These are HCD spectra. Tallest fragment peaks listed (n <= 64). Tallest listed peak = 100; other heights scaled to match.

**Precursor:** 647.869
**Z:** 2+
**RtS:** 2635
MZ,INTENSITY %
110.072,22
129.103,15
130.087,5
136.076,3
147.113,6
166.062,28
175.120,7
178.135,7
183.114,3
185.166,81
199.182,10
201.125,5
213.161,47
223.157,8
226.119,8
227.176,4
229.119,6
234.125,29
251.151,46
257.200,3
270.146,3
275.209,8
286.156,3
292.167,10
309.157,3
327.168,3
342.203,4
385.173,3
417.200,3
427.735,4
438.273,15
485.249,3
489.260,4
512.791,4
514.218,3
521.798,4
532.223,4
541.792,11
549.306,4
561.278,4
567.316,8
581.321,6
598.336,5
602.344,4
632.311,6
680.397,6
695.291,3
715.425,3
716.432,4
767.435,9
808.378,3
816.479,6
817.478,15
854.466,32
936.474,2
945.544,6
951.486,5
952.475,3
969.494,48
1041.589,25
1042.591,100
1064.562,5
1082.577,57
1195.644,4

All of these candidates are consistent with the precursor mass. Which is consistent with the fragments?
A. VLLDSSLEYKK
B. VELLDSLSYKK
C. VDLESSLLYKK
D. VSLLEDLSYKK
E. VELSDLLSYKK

Best fit: A

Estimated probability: 99%
Peak labels:
* 147.113 = y1 +K
* 275.209 = y2 +K
* 438.273 = y3 +Y
* 567.316 = y4 +E
* 680.397 = y5 +L
* 767.435 = y6 +S
* 854.466 = y7 +S
* 427.735 = y7²⁺
* 969.494 = y8 +D
* 485.249 = y8²⁺
* 1082.577 = y9 +L
* 541.792 = y9²⁺
* 598.336 = y10²⁺ +L
* 213.161 = b2 +VL
* 129.103 = y1-H2O
* 130.087 = y1-NH3
* 257.200 = y2-H2O
* 549.306 = y4-H2O
* 951.486 = y8-H2O
* 1064.562 = y9-H2O
* 185.166 = a2
* 183.114 = internal SL-H2O
* 199.182 = internal LL-CO
* 201.125 = internal SL
* 227.176 = internal LL
* 229.119 = internal LD
* 292.167 = internal YK
* 342.203 = internal LLD
* 417.200 = internal SSLE
* 136.076 = imm Y